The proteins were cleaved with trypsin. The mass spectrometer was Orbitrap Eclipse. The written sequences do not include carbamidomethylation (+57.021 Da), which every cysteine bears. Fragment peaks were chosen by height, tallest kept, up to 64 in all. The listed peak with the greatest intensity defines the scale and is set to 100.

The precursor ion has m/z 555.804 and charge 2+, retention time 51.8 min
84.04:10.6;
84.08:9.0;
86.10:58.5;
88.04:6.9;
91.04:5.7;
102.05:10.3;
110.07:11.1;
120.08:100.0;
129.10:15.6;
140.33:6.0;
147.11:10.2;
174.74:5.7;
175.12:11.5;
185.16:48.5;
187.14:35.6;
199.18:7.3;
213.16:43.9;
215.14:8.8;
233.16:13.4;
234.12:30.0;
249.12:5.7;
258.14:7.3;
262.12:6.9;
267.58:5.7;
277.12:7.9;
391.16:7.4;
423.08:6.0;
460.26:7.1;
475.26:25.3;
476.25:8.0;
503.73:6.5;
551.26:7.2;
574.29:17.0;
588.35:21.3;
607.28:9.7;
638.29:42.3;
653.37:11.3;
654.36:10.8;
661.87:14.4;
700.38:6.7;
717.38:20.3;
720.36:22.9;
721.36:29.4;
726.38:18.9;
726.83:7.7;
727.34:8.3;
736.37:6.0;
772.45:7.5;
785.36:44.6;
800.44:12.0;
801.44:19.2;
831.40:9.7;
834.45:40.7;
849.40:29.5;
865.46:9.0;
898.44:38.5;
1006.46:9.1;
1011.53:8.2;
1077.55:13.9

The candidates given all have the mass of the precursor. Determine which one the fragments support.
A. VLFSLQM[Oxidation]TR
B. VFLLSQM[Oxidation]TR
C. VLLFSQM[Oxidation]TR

C, that is, VLLFSQM[Oxidation]TR.

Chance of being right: 99%
Peak annotations: 175.12 -> y1; 551.26 -> y4; 638.29 -> y5; 785.36 -> y6; 898.44 -> y7; 1011.53 -> y8; 213.16 -> b2; 574.29 -> y5-CH4SO; 721.36 -> y6-CH4SO; 834.45 -> y7-CH4SO; 185.16 -> a2; 84.04 -> imm(Q-NH3); 86.10 -> imm(L/I); 120.08 -> imm(F)